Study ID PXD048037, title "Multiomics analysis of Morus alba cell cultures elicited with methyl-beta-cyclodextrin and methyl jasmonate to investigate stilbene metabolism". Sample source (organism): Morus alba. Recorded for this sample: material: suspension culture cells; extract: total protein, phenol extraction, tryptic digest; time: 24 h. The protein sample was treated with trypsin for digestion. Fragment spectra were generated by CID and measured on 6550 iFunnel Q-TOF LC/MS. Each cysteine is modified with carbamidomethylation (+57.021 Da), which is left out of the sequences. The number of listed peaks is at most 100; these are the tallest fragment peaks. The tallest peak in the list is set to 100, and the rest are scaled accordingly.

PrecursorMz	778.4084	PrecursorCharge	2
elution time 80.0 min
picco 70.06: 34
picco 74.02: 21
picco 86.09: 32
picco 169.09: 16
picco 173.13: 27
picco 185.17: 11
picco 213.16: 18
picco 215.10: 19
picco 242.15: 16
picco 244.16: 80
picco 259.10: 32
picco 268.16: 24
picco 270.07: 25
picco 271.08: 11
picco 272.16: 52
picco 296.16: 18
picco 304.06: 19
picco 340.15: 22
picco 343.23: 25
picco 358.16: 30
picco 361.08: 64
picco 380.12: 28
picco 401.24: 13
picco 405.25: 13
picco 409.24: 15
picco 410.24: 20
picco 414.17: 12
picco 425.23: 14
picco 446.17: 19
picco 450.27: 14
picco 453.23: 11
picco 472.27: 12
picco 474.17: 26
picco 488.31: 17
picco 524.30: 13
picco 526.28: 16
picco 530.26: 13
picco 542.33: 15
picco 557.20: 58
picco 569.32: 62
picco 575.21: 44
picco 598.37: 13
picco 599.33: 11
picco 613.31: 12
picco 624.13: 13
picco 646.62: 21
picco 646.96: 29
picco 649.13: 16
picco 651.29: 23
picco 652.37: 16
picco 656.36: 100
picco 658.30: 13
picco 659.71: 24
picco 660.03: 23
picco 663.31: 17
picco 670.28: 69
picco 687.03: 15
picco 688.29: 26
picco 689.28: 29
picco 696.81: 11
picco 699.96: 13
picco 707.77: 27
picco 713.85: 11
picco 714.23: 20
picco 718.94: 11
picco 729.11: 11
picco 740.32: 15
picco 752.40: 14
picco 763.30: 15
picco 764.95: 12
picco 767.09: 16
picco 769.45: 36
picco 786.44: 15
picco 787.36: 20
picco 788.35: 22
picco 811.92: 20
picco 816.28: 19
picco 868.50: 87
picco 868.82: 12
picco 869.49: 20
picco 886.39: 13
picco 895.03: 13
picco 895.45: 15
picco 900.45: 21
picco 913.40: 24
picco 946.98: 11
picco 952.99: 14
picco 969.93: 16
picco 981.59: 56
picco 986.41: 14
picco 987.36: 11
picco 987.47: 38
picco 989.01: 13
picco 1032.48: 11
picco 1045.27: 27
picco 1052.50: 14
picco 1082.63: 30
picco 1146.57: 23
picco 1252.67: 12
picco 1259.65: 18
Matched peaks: y2 at 244.16, y3 at 343.23, y4 at 472.27, y5 at 569.32, y6 at 656.36, y7 at 769.45, y8 at 868.50, y9 at 981.59, y10 at 1082.63, y11²⁺ at 598.37, b2 at 304.06, b3 at 361.08, b4 at 474.17, b5 at 575.21, b6 at 688.29, b7 at 787.36, b8 at 900.45, b9 at 987.47, y7-NH3 at 752.40, b5-H2O at 557.20, b6-H2O at 670.28, a4 at 446.17, internal GLT at 272.16, P immonium at 70.06, L/I immonium at 86.09
Top candidate: (fo)-DCGLTIVLSPEVPK
Match probability: 90%
PTMs: formylation on the N-terminus
Theoretical neutral mass: 1554.7963 Da
Error: +3.8 ppm
Bonds covered: 11 of 13
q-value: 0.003
Order taken from the database: D1-C2, P13-K14